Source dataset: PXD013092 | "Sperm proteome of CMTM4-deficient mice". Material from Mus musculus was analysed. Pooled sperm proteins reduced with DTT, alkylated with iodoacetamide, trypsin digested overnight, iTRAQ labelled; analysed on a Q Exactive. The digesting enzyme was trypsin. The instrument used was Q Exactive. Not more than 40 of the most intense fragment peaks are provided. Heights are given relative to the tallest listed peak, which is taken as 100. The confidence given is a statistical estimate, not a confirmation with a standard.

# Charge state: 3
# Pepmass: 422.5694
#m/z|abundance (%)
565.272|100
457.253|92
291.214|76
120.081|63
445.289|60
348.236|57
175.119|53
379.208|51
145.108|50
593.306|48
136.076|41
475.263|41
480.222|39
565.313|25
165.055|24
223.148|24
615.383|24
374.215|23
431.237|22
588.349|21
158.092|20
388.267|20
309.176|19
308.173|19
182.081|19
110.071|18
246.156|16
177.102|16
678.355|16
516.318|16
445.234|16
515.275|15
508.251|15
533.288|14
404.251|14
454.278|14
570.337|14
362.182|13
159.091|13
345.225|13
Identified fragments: 120.081 (immonium F), 145.108 (cleaved tag), 158.092 (y(1)-NH3), 175.119 (y(1)), 246.156 (b(1)), 362.182 (y(3)-NH3), 374.215 (b(3)), 379.208 (y(3)), 457.253 (b(4)-H2O), 475.263 (b(4)), 508.251 (y(4)), 565.272 (y(5)), 570.337 (b(5)-H2O), 588.349 (b(5)), 678.355 (y(6))
Proposed sequence: (itraq4)-TAGTLLGEGFR
Probability correct: 99%
PTMs: an iTRAQ 4-plex tag on the N-terminus
Formula: C53[13C]3H92N15[15N]O17
Calculated monoisotopic mass: 1264.6897 Da
Matched intensity: 47%
Cleavages seen: 8 of 10
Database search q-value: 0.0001
Protein match: ATPase family AAA domain-containing protein 3A (Atad3a, Q925I1)
Protein positions: 227-237
Organism: Mus musculus